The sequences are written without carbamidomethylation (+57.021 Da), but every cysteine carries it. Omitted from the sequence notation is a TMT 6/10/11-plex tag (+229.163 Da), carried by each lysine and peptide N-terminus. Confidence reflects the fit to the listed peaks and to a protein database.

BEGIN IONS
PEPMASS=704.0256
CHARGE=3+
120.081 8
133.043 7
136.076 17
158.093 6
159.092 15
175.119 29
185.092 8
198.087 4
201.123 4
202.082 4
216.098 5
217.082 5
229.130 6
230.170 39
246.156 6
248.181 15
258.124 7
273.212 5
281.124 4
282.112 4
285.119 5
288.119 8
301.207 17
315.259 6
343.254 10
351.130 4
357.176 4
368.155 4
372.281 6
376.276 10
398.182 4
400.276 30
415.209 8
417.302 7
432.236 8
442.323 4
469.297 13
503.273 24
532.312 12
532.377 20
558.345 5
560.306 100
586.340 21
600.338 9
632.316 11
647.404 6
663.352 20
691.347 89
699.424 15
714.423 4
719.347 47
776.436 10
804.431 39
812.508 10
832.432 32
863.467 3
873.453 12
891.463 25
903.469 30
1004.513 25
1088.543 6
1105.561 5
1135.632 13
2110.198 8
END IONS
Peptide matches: {"AVCMLSNTTAIAEAWSR": "99%"}
Modified residues: only the fixed ones
Error: -0.0 ppm
Intensity explained: 67%
Order not shown by the fragments: A12-S16
Fragment matches: 133.043 is C(cam) immonium; 158.093 is y(1)-NH3; 159.092 is W immonium; 175.119 is y(1); 198.087 is NT-H2O internal; 201.123 is LS internal; 202.082 is SN internal; 216.098 is NT internal; 230.170 is intact tag; 258.124 is AW internal; 273.212 is a(1); 301.207 is b(1); 372.281 is a(2); 400.276 is b(2); 532.312 is a(3); 560.306 is b(3); 663.352 is a(4); 691.347 is b(4); 719.347 is y(6); 776.436 is a(5); 804.431 is b(5); 832.432 is y(7); 863.467 is a(6); 873.453 is b(6)-H2O; 891.463 is b(6); 903.469 is y(8); 1004.513 is y(9); 1088.543 is b(8)-H2O; 1105.561 is y(10)

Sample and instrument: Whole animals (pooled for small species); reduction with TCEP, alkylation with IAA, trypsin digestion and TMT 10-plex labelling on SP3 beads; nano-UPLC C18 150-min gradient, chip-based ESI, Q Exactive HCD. Experimental condition: organism: Eulimnogammarus cyaneus; material: whole body; mixed conditions: heat shock (24.6 °C, 24 h), control 6 °C before and after exposition, pooled reference. Proteins were proteolysed with trypsin. The instrument used was Q Exactive. Charge deconvolution was applied to those fragments whose charge was readable.